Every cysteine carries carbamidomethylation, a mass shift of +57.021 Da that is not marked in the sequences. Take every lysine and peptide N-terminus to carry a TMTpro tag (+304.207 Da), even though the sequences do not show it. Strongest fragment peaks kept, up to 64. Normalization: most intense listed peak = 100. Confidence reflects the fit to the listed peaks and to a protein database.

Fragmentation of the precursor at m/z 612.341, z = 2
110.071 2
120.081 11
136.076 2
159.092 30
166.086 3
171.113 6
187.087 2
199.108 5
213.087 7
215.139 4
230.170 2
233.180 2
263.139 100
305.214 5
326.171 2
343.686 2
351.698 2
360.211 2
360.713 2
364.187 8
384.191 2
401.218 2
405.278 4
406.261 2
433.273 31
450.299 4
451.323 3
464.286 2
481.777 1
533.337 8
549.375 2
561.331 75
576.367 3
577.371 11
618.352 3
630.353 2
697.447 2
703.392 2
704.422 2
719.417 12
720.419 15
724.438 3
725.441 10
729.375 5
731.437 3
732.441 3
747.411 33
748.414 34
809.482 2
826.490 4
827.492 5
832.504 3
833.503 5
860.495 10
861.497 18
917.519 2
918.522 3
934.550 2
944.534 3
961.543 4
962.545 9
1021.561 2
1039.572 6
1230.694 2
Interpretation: QQWITPF - 0.95
Modifications: only the fixed ones | Matched intensity: 63% | Cleavages seen: 6 of 6 | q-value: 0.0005 | Precursor neutral mass: 1222.667 Da | Termini: one end was not made by the enzyme | Residues the ladder does not order: none
Fragment assignments: [(120.081, "F immonium"), (159.092, "W immonium"), (166.086, "y1"), (171.113, "TP-CO internal"), (199.108, "TP internal"), (215.139, "IT internal"), (263.139, "y2"), (305.214, "whole tag"), (364.187, "y3"), (401.218, "WIT internal"), (405.278, "a1"), (433.273, "b1"), (533.337, "a2"), (561.331, "b2"), (719.417, "a3"), (747.411, "b3"), (832.504, "a4"), (860.495, "b4"), (961.543, "b5")]

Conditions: The material is from Rattus norvegicus. The sample: material: hippocampus; time: aged (70 weeks old at start); tmt mix: ethanol gavage and water gavage rats; fraction: 10. The digestion used trypsin. Measured on Q Exactive HF.